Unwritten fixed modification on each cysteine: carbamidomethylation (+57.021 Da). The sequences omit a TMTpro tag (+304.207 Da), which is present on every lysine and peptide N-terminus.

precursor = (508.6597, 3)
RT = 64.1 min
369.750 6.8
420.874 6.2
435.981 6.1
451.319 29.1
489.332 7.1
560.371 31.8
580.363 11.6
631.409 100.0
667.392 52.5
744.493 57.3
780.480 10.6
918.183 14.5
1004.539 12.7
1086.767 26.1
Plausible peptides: {"AIAALISEK": "almost certain, 99%"}
PTMs: only the fixed ones | Chemical formula: C57[13C]14H124N12[15N]4O19 | Monoisotopic mass: 1522.9580 Da | Mass error: -0.5 ppm | Species: Homo sapiens | Precursor neutral mass: 1522.957 Da
Peak annotations:
451.319	y1
489.332	b2
560.371	b3
580.363	y2
631.409	b4
667.392	y3
744.493	b5
780.480	y4

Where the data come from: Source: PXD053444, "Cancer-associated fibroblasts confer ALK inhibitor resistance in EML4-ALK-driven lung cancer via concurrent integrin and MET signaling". Sample from Homo sapiens. Sample conditions: run type: fraction series; extract: whole proteome (no phospho-enrichment); tmt channels: vehicle (DMSO) or ALK inhibitor (AL1), monoculture or coculture with fibroblasts, 4 replicates each; fraction: 24. Digestion of the proteins employed trypsin. Tandem mass spectra were obtained on Q Exactive.